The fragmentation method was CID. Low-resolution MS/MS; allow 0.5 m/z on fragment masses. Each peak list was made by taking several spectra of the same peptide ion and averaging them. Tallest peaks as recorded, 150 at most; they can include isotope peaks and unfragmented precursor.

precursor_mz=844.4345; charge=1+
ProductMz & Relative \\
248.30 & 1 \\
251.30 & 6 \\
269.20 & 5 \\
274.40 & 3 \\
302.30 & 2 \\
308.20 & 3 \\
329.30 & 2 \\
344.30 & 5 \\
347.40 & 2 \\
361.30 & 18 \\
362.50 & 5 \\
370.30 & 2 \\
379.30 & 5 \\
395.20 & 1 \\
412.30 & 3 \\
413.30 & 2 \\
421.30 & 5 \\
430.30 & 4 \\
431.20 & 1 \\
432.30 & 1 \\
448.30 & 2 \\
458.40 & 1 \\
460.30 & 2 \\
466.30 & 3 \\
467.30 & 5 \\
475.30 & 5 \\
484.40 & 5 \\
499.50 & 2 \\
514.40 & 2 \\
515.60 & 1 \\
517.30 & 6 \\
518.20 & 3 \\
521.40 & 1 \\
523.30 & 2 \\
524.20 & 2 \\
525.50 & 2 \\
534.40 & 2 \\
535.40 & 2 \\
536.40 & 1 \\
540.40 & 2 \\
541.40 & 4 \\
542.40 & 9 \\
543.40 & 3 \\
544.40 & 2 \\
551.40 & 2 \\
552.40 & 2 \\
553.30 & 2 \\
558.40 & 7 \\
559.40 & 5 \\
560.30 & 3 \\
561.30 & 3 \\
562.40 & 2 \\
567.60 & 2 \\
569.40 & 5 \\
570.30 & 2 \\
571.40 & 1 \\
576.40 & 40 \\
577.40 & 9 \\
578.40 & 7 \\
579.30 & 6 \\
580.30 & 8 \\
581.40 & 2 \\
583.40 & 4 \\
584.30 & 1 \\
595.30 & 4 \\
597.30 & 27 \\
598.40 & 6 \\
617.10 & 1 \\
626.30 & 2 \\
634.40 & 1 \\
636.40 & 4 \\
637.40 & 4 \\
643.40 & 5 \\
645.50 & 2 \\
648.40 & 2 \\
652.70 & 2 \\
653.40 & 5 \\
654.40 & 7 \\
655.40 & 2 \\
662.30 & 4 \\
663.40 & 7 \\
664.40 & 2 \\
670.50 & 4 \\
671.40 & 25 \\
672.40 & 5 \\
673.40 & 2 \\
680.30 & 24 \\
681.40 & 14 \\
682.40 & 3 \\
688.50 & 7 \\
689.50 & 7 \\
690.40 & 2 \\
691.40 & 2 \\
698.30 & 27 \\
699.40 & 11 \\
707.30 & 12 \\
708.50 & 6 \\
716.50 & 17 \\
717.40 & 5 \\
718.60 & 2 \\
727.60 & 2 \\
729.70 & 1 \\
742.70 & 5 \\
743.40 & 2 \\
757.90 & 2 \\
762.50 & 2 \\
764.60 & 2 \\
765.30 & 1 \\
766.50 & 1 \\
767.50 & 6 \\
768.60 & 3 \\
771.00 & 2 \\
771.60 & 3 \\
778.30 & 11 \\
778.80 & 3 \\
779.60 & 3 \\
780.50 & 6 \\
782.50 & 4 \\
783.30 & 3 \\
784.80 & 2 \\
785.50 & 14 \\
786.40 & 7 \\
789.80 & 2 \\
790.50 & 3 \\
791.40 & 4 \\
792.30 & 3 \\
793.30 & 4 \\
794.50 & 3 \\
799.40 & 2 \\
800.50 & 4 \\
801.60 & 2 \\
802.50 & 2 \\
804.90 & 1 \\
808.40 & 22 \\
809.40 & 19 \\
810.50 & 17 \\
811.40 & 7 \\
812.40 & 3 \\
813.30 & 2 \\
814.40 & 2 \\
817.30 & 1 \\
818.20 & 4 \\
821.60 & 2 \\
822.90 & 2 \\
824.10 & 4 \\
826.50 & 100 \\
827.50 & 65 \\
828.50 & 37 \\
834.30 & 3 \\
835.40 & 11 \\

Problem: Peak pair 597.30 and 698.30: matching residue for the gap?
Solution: The separation is 101.00, consistent with threonine (T) at residue mass 101.05.

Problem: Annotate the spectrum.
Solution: [(361.30, "y3+"), (576.40, "y5+"), (577.40, "y5+ iso1"), (597.30, "b5+"), (598.40, "b5+ iso1"), (680.30, "b6-H2O+"), (681.40, "b6-H2O+ iso1"), (698.30, "b6+"), (699.40, "b6+ iso1"), (707.30, "y6+"), (826.50, "p-H2O+")]

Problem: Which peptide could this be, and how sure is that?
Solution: HMTNLTK - near certain

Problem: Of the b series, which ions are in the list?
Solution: b5 and b6.